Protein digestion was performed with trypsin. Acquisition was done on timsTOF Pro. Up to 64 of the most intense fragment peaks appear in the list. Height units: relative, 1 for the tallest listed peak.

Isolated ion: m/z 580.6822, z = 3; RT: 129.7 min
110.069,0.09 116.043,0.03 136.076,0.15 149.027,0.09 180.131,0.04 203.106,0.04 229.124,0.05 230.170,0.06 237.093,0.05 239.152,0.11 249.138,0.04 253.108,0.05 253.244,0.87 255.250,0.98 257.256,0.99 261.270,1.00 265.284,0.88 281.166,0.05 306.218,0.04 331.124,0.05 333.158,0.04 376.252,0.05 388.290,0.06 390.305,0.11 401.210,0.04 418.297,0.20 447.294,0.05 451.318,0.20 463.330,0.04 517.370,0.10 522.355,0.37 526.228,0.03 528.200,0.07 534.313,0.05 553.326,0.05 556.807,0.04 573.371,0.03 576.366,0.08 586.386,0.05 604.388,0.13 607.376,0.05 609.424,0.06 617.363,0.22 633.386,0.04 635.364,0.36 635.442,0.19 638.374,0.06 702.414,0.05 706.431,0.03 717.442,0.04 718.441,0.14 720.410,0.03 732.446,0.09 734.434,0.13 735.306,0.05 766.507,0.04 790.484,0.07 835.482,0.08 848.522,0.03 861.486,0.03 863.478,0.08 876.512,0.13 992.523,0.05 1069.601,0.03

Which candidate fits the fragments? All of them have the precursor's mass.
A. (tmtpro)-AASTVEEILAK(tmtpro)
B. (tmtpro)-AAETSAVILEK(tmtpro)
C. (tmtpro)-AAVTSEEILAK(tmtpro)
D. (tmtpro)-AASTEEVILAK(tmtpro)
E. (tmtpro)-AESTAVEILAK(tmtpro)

The answer is A, (tmtpro)-AASTVEEILAK(tmtpro). Ion matches (b and y): 10 for A, 3 for B, 8 for C, 8 for D and 6 for E.

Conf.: confident
What each peak is:
m/z 522.355: y2
m/z 635.364: b4
m/z 617.363: b4-H2O
m/z 451.318: y1
m/z 635.442: y3
m/z 734.434: b5
m/z 835.482: a6
m/z 863.478: b6
m/z 638.374: y9-H2O(2+)
m/z 447.294: b2
m/z 534.313: b3
m/z 376.252: b1
m/z 607.376: a4
m/z 992.523: b7